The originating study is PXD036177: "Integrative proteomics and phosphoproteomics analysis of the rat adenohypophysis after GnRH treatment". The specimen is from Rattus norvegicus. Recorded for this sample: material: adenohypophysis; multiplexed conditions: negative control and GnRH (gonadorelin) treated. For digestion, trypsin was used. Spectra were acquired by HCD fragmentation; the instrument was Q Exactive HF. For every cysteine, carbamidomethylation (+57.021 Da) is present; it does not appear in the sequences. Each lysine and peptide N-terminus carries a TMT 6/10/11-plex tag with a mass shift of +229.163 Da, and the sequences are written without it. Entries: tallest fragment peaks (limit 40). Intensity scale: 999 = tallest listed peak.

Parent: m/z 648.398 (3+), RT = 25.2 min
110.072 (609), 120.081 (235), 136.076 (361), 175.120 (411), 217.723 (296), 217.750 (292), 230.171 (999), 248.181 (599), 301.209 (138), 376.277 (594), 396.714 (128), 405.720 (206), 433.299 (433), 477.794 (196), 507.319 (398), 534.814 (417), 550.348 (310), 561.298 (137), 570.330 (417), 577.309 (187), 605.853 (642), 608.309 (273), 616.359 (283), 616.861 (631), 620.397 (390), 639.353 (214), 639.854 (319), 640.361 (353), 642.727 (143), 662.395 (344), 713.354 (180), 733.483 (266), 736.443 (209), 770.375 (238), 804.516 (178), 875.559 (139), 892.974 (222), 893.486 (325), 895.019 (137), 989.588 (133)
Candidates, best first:
* KETHNAAIIMK [0.99]
Modifications: only the fixed ones; Bonds covered: 7 of 10; From protein: Glia maturation factor beta (Gmfb, Q63228); Species: Rattus norvegicus
Identified fragments: tag ion (230.171), b7²⁺ (605.853), Imm-H (110.072), y1 (376.277), b6²⁺ (570.330), b5²⁺ (534.814), y2 (507.319), y3 (620.397), b8²⁺ (662.395), y4 (733.483), b4²⁺ (477.794), y5 (804.516), prec-NH3³⁺ (642.727), y6 (875.559), y7 (989.588)